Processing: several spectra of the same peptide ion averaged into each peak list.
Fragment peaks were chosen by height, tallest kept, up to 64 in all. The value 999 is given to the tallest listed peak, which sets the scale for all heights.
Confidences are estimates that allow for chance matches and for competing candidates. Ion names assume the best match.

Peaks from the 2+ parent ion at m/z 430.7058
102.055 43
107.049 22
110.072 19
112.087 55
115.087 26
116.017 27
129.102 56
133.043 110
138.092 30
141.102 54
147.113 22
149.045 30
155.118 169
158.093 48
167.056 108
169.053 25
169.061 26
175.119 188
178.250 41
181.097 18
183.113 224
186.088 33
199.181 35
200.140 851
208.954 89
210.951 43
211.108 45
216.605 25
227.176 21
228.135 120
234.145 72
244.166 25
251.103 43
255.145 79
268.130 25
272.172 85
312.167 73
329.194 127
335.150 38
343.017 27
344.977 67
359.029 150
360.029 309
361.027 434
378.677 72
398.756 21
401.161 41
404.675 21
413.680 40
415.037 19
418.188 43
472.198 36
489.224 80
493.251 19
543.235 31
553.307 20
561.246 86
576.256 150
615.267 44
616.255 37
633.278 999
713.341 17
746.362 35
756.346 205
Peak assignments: imm R-NH3 at 112.087 | imm C(cam) at 133.043 | y1-NH3 at 158.093 | y1 at 175.119 | a2 at 200.140 | b2-NH3 at 211.108 | b2 at 228.135 | y2-NH3 at 255.145 | b3-NH3 at 268.130 | y2 at 272.172 | y3-NH3 at 312.167 | y3 at 329.194 | y4-NH3 at 472.198 | y4 at 489.224 | y5 at 576.256 | y6-H2O at 615.267 | y6-NH3 at 616.255 | y6 at 633.278 | y7 at 746.362
Possible peptides:
1) NLGSC[Carbamidomethyl]GPR: 0.99
Modified residues: carbamidomethylation on C5; Elemental formula: C33H57N13O12S; Calculated monoisotopic mass: 859.3970 Da; Bond coverage: 7 of 7; Protein's organism: Homo sapiens; Order not fixed by the main ion series: none

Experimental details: The sample analysed here came from Homo sapiens. Fragmentation technique: HCD.